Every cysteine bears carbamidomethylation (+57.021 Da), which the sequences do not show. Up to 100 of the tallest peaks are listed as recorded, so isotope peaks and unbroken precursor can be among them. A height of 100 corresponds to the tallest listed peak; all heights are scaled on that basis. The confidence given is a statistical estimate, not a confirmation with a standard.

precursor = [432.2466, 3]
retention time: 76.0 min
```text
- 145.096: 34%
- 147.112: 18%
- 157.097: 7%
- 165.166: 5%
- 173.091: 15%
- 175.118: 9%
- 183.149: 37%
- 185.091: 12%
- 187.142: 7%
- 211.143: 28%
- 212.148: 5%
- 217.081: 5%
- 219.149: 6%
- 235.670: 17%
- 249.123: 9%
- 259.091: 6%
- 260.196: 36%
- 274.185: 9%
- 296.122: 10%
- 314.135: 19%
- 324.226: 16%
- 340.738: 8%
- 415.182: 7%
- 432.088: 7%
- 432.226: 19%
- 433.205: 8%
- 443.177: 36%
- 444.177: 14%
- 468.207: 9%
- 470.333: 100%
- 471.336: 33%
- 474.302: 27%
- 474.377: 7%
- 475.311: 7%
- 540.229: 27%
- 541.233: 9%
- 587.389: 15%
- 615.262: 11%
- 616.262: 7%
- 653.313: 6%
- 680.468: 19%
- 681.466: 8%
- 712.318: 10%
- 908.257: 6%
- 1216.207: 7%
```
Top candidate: TAPSEEPIPILK (99%)
Elemental formula: C59H99N13O19
Mass error: -0.0 ppm
Bonds covered: 7 of 11
Neutral mass: 1293.718 Da
Identified fragments: a2 (145.096), y1 (147.112), int(PS-CO) (157.097), b2 (173.091), int(PI-CO) (183.149), int(PS) (185.091), y3²⁺ (187.142), int(PI) (211.143), int(PI) 13C (212.148), int(SE) (217.081), y4²⁺ (235.670), int(EE) (259.091), y2 (260.196), int(PSE-H2O) (296.122), int(PSE) (314.135), int(IPI) (324.226), y6²⁺ (340.738), int(PSEE) (443.177), int(PSEE) 13C (444.177), b5-H2O (468.207), y4 (470.333), y4 13C (471.336), int(PSEEP) (540.229), int(PSEEP) 13C (541.233), b6 (615.262), b6 13C (616.262), int(PSEEPI) (653.313), y6 (680.468), y6 13C (681.466), b7 (712.318)

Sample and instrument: The sample is from Arabidopsis thaliana. Purified TPLATE complex crosslinked with DSSO in solution, reduced, alkylated, Trypsin/LysC digested; nanoLC on 50 cm μPAC C18 column, Orbitrap Fusion Lumos data-dependent acquisition with stepped HCD. The digesting enzyme was trypsin.